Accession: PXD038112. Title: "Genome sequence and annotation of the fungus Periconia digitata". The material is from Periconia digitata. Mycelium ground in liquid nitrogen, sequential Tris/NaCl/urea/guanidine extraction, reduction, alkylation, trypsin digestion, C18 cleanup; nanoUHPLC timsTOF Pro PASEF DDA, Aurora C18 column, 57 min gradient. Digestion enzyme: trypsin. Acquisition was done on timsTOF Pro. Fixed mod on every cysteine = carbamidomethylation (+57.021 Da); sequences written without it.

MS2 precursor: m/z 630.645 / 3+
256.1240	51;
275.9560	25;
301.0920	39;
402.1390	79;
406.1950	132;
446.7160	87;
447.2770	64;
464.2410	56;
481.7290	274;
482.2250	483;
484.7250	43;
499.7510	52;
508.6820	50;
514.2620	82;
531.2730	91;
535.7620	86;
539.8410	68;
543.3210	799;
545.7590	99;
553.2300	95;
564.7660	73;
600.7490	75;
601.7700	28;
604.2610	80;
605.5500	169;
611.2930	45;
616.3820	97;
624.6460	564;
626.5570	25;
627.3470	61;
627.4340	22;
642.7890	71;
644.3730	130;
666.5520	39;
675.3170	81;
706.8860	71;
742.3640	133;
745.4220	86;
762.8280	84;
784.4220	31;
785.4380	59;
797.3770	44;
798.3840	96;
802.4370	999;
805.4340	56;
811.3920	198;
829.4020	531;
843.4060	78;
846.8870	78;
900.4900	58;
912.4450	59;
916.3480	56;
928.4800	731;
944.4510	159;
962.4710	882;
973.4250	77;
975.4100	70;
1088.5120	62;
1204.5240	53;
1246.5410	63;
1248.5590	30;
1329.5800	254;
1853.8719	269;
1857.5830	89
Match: LRDEIDSVCGTTPGLTR [0.99]
Molecular formula: C77H132N24O29S | Explained intensity: 58% | Backbone bonds with an ion: 9 of 16 | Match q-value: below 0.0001 | Precursor neutral mass: 1888.913 Da
Fragment assignments: 406.1950 b7-H2O++ | 514.2620 b4 | 531.2730 y10++ | 543.3210 y5 | 624.6460 precursor-H2O+++ | 627.3470 b5 | 644.3730 y6 | 742.3640 b6 | 745.4220 y7 | 784.4220 y8-H2O | 802.4370 y8 | 811.3920 b7-H2O | 829.4020 b7 | 928.4800 b8 | 944.4510 y9-H2O | 962.4710 y9 | 1088.5120 b9